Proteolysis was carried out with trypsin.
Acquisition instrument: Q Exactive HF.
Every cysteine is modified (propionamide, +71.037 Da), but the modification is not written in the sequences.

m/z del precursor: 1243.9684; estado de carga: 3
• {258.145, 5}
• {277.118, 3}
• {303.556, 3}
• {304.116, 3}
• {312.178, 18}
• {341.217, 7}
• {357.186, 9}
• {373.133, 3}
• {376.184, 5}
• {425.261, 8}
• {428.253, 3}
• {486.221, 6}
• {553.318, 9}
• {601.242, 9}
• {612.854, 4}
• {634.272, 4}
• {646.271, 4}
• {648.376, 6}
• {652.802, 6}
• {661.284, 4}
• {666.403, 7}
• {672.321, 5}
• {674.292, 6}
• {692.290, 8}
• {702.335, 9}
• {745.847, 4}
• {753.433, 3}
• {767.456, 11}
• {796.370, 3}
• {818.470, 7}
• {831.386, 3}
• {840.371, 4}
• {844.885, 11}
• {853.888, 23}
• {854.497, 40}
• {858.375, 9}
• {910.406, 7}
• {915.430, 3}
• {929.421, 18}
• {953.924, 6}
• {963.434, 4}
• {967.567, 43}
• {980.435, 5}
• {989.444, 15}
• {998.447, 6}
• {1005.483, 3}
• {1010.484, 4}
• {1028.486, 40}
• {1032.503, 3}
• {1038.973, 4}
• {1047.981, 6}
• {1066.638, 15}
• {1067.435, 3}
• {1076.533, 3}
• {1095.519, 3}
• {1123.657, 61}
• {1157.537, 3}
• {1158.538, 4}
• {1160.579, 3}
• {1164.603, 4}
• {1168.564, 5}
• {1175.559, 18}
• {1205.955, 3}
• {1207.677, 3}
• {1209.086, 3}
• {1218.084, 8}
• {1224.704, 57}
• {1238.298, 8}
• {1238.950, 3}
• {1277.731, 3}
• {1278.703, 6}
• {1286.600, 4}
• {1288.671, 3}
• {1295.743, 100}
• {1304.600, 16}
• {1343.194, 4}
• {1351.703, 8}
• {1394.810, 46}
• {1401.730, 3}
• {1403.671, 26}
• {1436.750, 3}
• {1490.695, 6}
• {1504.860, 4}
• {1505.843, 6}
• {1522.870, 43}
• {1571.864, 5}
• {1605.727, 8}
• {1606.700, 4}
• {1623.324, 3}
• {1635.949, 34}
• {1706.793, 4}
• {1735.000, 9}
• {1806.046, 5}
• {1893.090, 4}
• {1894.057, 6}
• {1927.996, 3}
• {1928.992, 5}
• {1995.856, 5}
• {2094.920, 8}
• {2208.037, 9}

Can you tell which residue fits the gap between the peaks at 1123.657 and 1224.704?
The peaks are 101.047 apart, matching threonine (T) with residue mass 101.048.

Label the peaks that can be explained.
312.178 is y2; 425.261 is y3; 553.318 is y4; 666.403 is y5; 767.456 is y6; 854.497 is y7; 967.567 is y8; 1066.638 is y9; 1123.657 is y10; 1224.704 is y11; 612.854 is y11^2+; 1295.743 is y12; 648.376 is y12^2+; 1394.810 is y13; 1522.870 is y14; 1635.949 is y15; 818.470 is y15^2+; 1735.000 is y16; 1806.046 is y17; 1893.090 is y18; 1351.703 is y25^2+; 1436.750 is y27^2+; 486.221 is b4; 601.242 is b5; 858.375 is b7; 929.421 is b8; 1028.486 is b9; 1175.559 is b10; 1304.600 is b11; 652.802 is b11^2+; 1403.671 is b12; 702.335 is b12^2+; 1490.695 is b13; 745.847 is b13^2+; 1605.727 is b14; 1706.793 is b15; 853.888 is b15^2+; 1995.856 is b18; 998.447 is b18^2+; 2094.920 is b19; 1047.981 is b19^2+; 2208.037 is b20; 1168.564 is b21^2+; 1218.084 is b22^2+; 1207.677 is y11-NH3; 1277.731 is y12-H2O; 1278.703 is y12-NH3; 1504.860 is y14-H2O; 1505.843 is y14-NH3; 753.433 is y14-NH3^2+; 1343.194 is y25-NH3^2+; 840.371 is b7-H2O; 1010.484 is b9-H2O; 1157.537 is b10-H2O; 1158.538 is b10-NH3; 1286.600 is b11-H2O; 844.885 is b15-H2O^2+; 910.406 is b16-H2O^2+; 953.924 is b17-H2O^2+; 989.444 is b18-H2O^2+; 1038.973 is b19-H2O^2+; 1095.519 is b20-H2O^2+; 1209.086 is b22-H2O^2+; 1238.298 is precursor-NH3^3+; 258.145 is internal KE; 277.118 is internal FE; 304.116 is internal SDT; 341.217 is internal VLQ; 373.133 is internal QED; 376.184 is internal VFE; 428.253 is internal KEAV

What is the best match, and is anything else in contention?
DLQEDKEAVFEVSDTMSAVLQVATGVISTLQIHR, 99%

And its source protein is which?
Argininosuccinate lyase (ASL, Q3SZJ0), residues 324 to 357.